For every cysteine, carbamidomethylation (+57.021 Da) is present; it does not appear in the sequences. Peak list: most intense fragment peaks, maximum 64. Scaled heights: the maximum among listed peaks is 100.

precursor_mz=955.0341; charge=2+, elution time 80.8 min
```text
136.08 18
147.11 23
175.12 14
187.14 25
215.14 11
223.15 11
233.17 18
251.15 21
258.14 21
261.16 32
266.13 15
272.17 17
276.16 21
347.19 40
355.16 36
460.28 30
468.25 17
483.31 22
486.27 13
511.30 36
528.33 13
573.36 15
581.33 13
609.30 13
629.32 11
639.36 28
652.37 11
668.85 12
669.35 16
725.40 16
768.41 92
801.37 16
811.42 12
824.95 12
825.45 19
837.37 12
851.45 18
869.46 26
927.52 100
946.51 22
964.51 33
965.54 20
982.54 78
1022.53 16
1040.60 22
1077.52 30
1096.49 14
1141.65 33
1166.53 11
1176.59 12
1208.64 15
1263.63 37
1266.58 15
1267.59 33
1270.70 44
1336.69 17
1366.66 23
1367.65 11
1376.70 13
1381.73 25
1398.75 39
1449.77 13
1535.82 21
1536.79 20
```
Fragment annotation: 147.11: y1; 276.16: y2; 347.19: y3; 460.28: y4; 573.36: y5; 927.52: y8; 1040.60: y9; 1141.65: y10; 1270.70: y11; 1398.75: y12; 1535.82: y13; 824.95: y14++; 261.16: b2; 511.30: b4; 639.36: b5; 768.41: b6; 869.46: b7; 982.54: b8; 1208.64: b10; 1336.69: b11; 668.85: b11++; 1449.77: b12; 725.40: b12++; 258.14: y2-H2O; 1381.73: y12-NH3; 851.45: b7-H2O; 233.17: a2; 483.31: a4; 946.51: precursor-NH3++; 187.14: int TL-CO; 215.14: int TL; 223.15: int LH-CO; 251.15: int LH; 266.13: int HQ; 355.16: int PEQ; 468.25: int LPEQ; 581.33: int PEQLL; 669.35: b11++ iso1; 825.45: y14++ iso1
Peptide: FLLHQETLPEQLLAEK 99%
Mods: none
Theoretical neutral mass: 1908.0357 Da
Backbone bonds with an ion: 13 of 15
Stretches of unproven order: F1-L2, P9-E10

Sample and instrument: This sample is of Homo sapiens origin. The sample: material: anti-Flag immunoprecipitate from whole-cell lysate; extract: Flag affinity pull-down, SDS-PAGE gel bands. The enzyme used for digestion was trypsin. Spectra from Q Exactive HF, fragmentation method HCD.